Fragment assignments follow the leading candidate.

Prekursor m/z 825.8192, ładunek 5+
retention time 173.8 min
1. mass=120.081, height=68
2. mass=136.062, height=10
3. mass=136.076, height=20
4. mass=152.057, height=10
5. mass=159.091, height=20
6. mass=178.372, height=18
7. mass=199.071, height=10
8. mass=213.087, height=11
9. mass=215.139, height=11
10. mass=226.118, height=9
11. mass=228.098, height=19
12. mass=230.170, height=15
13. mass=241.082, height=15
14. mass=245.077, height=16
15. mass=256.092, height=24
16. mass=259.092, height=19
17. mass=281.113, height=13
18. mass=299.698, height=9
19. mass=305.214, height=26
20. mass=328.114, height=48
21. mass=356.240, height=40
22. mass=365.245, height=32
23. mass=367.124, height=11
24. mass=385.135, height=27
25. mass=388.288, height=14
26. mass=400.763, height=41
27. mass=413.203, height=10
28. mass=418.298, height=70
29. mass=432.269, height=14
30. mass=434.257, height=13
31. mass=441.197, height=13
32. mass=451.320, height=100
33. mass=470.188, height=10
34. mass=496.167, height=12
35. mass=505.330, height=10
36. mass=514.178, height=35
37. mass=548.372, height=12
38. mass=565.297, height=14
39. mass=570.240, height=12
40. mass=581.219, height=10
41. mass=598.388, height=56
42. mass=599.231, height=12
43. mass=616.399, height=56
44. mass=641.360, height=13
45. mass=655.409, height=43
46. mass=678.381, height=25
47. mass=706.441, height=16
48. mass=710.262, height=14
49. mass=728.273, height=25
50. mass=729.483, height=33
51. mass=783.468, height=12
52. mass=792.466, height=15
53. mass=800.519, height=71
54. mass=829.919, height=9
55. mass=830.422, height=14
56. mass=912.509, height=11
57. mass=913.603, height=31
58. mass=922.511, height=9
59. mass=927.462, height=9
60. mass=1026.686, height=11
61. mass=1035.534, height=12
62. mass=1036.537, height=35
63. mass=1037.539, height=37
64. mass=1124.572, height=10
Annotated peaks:
451.320,y1+
800.519,b5+
418.298,b1+
120.081,Imm-F
598.388,y2+
616.399,b3+
328.114,int. PDD
655.409,y3+
729.483,b4+
913.603,b6+
305.214,cleaved tag
159.091,Imm-W
136.076,Imm-Y
259.092,int. EE
245.077,int. ED
241.082,int. EE-H2O
441.197,int. LPDD
783.468,y4+
570.240,int. PDDLE
215.139,int. TI
912.509,y5+
213.087,int. PD
1026.686,b7+
1124.572,y16++
299.698,y2++
226.118,int. PQ
927.462,y12++
Candidate sequences: {"(tmtpro)-IPTIALLPDDLEDS(ph)PPSLPQHTYWEEQGFK(tmtpro)": 0.85}
Formula: C174[13C]14H285N38[15N]4O59P | Theoretical neutral mass: 4124.0681 Da | Share of listed intensity explained: 55% | Bonds covered: 13 of 29 | Protein: Cardiac-enriched FHL2-interacting protein (CEFIP, D3Z1D3) | Residues: 997-1026 | Species: Mus musculus | Neutral mass: 4124.060 Da

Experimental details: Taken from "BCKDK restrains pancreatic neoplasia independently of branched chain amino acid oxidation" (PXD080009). Sample organism: Mus musculus. Conditions of this sample: material: pancreas tissue; extract: phosphopeptide enrichment (Fe-NTA). Enzyme used for proteolysis: trypsin. Fragmentation was carried out by HCD, with Orbitrap Fusion Lumos as the instrument.